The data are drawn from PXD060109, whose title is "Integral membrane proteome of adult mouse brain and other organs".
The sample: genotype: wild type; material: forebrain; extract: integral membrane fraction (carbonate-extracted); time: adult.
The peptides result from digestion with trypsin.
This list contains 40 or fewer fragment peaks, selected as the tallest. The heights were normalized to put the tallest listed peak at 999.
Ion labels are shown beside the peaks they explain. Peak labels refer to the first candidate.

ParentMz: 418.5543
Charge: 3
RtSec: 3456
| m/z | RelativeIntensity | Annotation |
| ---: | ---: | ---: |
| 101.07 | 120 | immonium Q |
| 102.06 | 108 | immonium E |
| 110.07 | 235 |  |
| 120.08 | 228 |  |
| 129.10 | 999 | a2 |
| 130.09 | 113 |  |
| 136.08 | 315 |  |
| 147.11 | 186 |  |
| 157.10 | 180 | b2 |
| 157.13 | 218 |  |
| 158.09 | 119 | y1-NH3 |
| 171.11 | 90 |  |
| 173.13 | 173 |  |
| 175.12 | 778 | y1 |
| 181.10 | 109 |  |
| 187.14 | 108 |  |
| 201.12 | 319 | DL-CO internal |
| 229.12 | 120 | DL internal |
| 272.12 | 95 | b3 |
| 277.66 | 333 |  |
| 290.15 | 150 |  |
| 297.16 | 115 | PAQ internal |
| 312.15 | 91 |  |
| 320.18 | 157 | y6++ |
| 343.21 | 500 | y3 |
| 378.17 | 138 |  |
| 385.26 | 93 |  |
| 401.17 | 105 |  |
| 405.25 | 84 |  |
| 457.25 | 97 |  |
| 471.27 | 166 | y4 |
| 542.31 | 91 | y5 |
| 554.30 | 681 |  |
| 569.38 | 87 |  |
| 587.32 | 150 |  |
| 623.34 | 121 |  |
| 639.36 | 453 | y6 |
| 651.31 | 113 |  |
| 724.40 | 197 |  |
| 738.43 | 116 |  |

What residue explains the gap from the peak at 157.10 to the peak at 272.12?
Delta = 115.02; match: aspartate (D) (residue mass 115.03).

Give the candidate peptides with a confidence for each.
GVDLTEPAQPAR
Estimated confidence: 99%
Alternatives: none

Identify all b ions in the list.
b2 and b3.

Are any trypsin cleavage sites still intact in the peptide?
It has none.

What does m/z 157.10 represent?
For m/z 157.10, the assignment is b2: the first 2 residues (GV), charge 1+.

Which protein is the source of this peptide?
Ras-related protein Rab-5A (Rab5a, Q9CQD1), residues 198 to 209.